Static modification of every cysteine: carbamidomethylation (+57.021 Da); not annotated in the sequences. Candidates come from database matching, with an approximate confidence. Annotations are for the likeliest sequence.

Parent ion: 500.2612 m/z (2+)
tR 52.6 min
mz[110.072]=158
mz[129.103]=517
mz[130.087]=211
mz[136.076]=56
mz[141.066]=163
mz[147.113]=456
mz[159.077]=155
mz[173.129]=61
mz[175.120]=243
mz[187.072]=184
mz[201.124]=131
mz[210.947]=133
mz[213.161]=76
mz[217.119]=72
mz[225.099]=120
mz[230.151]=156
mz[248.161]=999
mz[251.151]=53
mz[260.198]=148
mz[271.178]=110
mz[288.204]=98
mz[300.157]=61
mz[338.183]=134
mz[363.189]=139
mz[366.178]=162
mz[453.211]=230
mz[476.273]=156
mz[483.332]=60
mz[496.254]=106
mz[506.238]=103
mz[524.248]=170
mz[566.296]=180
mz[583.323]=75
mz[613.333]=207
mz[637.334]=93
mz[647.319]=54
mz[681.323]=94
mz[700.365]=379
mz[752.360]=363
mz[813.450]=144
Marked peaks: 147.113 -> y1 +K; 248.161 -> y2 +T; 363.189 -> y3 +D; 476.273 -> y4 +I; 613.333 -> y5 +H; 700.365 -> y6 +S; 813.450 -> y7 +L; 187.072 -> b2 +AD; 300.157 -> b3 +L; 524.248 -> b5 +SH; 637.334 -> b6 +I; 752.360 -> b7 +D; 129.103 -> y1-H2O; 130.087 -> y1-NH3; 230.151 -> y2-H2O; 506.238 -> b5-H2O; 159.077 -> a2; 496.254 -> a5; 173.129 -> int(LS-CO); 201.124 -> int(LS); 225.099 -> int(SH); 251.151 -> int(HI); 338.183 -> int(LSH); 366.178 -> int(HID); 453.211 -> int(DLSH); 110.072 -> H immonium
Possible peptides:
- ADLSHIDTK, 99%
Modified residues: none | Elemental formula: C42H70N12O16 | Theoretical neutral mass: 998.5033 Da | Share of listed intensity explained: 78% | Bond coverage: 7 of 8 | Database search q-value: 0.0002 | Neutral mass: 998.508 Da | Residues whose order the peaks leave open: A1-D2

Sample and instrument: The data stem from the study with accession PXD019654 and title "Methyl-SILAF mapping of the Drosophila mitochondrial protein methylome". The specimen is from Drosophila melanogaster. The protease used was trypsin. Tandem mass spectra were obtained by HCD.